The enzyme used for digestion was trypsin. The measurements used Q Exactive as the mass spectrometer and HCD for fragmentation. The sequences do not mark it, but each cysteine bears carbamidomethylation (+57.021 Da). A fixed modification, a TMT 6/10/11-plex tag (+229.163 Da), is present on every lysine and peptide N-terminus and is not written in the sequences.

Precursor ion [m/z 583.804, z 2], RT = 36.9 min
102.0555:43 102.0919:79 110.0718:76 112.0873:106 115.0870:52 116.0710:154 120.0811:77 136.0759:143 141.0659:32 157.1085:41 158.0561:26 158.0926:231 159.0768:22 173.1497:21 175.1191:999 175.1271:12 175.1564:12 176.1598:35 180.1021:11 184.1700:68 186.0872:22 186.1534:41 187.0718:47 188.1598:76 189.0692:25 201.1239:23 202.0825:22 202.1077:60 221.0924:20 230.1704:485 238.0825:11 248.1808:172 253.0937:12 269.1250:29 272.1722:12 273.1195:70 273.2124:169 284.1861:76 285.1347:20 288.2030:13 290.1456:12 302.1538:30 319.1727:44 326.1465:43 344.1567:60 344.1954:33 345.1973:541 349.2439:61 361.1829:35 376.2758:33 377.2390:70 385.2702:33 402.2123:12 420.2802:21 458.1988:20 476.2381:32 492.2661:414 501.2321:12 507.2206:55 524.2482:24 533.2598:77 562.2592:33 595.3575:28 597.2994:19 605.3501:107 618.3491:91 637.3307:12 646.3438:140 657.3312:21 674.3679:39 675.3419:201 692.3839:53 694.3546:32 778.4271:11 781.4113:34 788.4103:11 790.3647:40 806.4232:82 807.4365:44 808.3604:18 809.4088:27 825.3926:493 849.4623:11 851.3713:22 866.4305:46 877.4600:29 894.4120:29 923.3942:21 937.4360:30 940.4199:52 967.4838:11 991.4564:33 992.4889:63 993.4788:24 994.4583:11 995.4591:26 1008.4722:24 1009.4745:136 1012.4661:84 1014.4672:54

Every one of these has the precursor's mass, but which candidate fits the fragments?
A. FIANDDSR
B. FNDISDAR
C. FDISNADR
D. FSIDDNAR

Answer: C

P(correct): 99%
Assigned peaks: Imm-R-NH3 at 112.0873, Imm-F at 120.0811, y1-H2O at 157.1085, y1-NH3 at 158.0926, y1 at 175.1191, cleaved tag at 230.1704, y2-NH3 at 273.1195, y2 at 290.1456, y3-NH3 at 344.1567, a1 at 349.2439, y3 at 361.1829, b1 at 377.2390, y4-NH3 at 458.1988, b2 at 492.2661, y5 at 562.2592, b3 at 605.3501, y6-H2O at 657.3312, b4-H2O at 674.3679, y6 at 675.3419, b4 at 692.3839, a5 at 778.4271, b5-H2O at 788.4103, y7 at 790.3647, b5 at 806.4232, a6 at 849.4623, b6 at 877.4600, b7 at 992.4889